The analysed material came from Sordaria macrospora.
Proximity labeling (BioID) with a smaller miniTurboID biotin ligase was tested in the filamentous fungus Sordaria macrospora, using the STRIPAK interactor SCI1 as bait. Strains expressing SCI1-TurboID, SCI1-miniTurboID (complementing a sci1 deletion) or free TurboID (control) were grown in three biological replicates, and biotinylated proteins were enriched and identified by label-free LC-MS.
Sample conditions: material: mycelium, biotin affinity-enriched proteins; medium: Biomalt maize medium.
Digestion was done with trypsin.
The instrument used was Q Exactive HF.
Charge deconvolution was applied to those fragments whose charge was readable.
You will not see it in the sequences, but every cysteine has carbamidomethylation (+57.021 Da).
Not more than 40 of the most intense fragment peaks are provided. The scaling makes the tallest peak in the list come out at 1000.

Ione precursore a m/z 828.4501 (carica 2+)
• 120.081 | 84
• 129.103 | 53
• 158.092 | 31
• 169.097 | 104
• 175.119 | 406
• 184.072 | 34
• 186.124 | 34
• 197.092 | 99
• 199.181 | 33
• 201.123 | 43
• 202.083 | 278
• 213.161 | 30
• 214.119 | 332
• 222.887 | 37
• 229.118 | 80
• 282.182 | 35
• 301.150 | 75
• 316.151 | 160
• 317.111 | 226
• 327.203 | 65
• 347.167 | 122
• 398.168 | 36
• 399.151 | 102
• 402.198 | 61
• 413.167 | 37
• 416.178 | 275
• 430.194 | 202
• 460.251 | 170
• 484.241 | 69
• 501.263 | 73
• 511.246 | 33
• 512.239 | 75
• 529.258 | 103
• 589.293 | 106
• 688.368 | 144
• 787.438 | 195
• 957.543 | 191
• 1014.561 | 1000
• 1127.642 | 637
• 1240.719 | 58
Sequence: VNSDIIGGLVVEIGDR
P(correct): 0.99
Not ruled out: nothing close
Mods: none
Calculated monoisotopic mass: 1654.8890 Da
Error: -2.0 ppm
Explained intensity: 90%
Bonds covered: 12 of 15
Organism: Sordaria macrospora
Neutral mass: 1654.886 Da
Fragment matches:
ion	m/z
y1-NH3	158.092
y1	175.119
int. NS-H2O	184.072
a2	186.124
b2-NH3	197.092
int. DI-CO	201.123
int. NS	202.083
int. LV	213.161
b2	214.119
int. DI	229.118
b3	301.150
int. SDI	316.151
int. NSD	317.111
int. GGLV	327.203
y3	347.167
b4-H2O	398.168
b4-NH3	399.151
b4	416.178
int. NSDI	430.194
y4	460.251
b5-H2O	511.246
b5-NH3	512.239
b5	529.258
y5	589.293
y6	688.368
y7	787.438
y9	957.543
y10	1014.561
y11	1127.642
y12	1240.719